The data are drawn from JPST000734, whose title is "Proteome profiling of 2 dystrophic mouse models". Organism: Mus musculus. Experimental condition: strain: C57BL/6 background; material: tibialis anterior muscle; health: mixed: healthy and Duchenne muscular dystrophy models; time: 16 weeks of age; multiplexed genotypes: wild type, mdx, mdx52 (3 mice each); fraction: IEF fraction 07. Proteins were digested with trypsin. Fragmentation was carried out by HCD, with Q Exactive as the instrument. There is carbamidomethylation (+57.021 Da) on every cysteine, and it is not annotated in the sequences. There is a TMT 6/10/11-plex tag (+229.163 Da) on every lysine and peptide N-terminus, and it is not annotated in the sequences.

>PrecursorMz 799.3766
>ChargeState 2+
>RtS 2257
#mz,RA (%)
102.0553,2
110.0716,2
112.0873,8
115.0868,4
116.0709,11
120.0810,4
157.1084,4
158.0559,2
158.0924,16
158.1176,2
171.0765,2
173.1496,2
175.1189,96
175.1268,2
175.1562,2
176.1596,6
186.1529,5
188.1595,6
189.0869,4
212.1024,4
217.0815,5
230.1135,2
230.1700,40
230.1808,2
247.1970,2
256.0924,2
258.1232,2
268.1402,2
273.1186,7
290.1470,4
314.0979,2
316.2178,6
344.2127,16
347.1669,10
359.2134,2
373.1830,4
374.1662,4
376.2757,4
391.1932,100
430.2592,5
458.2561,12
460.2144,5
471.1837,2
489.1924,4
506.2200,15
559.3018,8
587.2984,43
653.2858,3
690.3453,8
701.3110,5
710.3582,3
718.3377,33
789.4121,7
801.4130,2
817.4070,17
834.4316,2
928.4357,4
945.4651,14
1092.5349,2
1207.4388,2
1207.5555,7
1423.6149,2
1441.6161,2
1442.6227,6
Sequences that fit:
1) NNEMVQFN(+0.98)TDR (secure, 99%)
Chemical formula: C63[13C]4H105N18[15N]O24S; Monoisotopic mass: 1596.7405 Da; Error: -1.2 ppm; Explained intensity: 84%; Cleavages seen: 10 of 10; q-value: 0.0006; Source protein: Myotilin (Myot, Q9JIF9); Residues: 383-393; Protein's organism: Mus musculus; Precursor neutral mass: 1596.739 Da
Peak annotations: imm. E = 102.0553 | imm. R-NH3 = 112.0873 | imm. F = 120.0810 | y1-H2O = 157.1084 | y1-NH3 = 158.0924 | y1 = 175.1189 | internal N(+0.98)T-CO = 189.0869 | internal N(+0.98)T = 217.0815 | intact tag = 230.1700 | y2-NH3 = 273.1186 | y2 = 290.1470 | a1 = 316.2178 | b1 = 344.2127 | y3-H2O = 373.1830 | y3-NH3 = 374.1662 | y3 = 391.1932 | a2 = 430.2592 | b2 = 458.2561 | y4-NH3 = 489.1924 | y4 = 506.2200 | a3 = 559.3018 | b3 = 587.2984 | y5 = 653.2858 | a4 = 690.3453 | b4-NH3 = 701.3110 | b4 = 718.3377 | a5 = 789.4121 | b5 = 817.4070 | b6-NH3 = 928.4357 | b6 = 945.4651 | b7 = 1092.5349 | b8 = 1207.5555